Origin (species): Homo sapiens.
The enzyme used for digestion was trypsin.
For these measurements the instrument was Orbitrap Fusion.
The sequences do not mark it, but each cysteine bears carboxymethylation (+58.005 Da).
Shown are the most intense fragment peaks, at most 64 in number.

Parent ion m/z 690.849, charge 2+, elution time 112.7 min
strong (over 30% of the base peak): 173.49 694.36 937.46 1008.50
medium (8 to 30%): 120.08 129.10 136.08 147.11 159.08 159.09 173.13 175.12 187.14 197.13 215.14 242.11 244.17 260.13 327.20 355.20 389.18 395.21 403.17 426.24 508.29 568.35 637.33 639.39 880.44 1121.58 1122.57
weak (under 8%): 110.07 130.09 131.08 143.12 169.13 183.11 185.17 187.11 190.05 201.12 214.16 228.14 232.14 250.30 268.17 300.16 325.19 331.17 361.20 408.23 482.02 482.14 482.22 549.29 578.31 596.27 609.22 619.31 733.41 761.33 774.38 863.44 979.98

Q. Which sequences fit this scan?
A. SATLAGWGELYGR
Estimated confidence: firm

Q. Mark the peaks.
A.
y8 937.46
y9 1008.50
y6 694.36
b3-H2O 242.11
b3 260.13
y7 880.44
int TL-CO 187.14
b4-H2O 355.20
y10 1121.58
b2 159.08
int TL 215.14
y1 175.12
int TL-H2O 197.13
y4 508.29
y5 637.33
imm(Y) 136.08
y3 395.21
b5-H2O 426.24
imm(W) 159.09
y2 232.14
a2 131.08
int GEL 300.16

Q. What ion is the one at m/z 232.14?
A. m/z: 232.14 | Ion: y2 | Description: the last 2 residues (GR), charge 1+

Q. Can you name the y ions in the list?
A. y1, y2, y3, y4, y5, y6, y7, y8, y9 and y10.

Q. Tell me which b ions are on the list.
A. b2 and b3.

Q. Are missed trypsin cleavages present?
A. Missed cleavages: none.